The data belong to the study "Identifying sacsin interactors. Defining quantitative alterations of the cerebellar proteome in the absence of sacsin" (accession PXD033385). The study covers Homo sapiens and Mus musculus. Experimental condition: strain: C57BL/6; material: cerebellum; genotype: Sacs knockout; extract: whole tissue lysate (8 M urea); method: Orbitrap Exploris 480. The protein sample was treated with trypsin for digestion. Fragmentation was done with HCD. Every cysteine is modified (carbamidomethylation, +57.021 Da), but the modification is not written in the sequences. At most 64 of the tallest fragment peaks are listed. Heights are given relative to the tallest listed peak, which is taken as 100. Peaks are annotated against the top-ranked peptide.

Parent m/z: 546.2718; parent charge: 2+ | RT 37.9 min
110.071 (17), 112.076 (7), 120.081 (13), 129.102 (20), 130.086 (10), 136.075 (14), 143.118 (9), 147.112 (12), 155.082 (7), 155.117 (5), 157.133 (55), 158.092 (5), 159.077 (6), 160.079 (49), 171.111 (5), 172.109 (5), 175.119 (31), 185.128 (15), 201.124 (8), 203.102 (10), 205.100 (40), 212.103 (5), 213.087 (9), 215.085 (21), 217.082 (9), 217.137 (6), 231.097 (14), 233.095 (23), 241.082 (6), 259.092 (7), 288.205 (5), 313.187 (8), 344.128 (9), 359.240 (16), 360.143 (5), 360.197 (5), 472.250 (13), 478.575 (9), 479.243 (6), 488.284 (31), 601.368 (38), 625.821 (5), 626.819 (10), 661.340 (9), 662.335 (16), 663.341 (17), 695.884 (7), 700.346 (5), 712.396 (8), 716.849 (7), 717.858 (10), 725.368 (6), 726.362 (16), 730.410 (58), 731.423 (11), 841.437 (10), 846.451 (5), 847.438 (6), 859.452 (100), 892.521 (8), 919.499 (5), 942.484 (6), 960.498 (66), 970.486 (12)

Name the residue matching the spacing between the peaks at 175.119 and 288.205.
It works out to 113.086, which fits leucine or isoleucine (L/I) (residue mass 113.084).

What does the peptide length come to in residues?
The peptide is 9 residues long.

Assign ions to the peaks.
mz,ion
157.133,internal-AL-28
158.092,y1-17
175.119,y1
185.128,internal-AL
203.102,internal-TE-28
205.100,a2
213.087,internal-TE-18
215.085,b2-18
231.097,internal-TE
233.095,b2
241.082,internal-EE-18
259.092,internal-EE
288.205,y2
344.128,b3-18
359.240,y3
360.143,internal-TEE
488.284,y4
601.368,y5
712.396,y6-18
730.410,y6
841.437,y7-18
859.452,y7
942.484,y8-18
960.498,y8

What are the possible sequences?
MTEELEALR 0.99

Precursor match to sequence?
The calculated value is m/z 546.2737, and the resulting error is -3.5 ppm.

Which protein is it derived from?
Serine/threonine-protein kinase MRCK alpha (CDC42BPA, Q5VT25, Homo sapiens), residues 845 to 853; the same sequence is also encoded elsewhere (other genes: 2).

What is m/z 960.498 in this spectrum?
Identity of m/z 960.498: y8 - the last 8 residues (TEELEALR), charge 1+.

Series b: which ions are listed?
b2.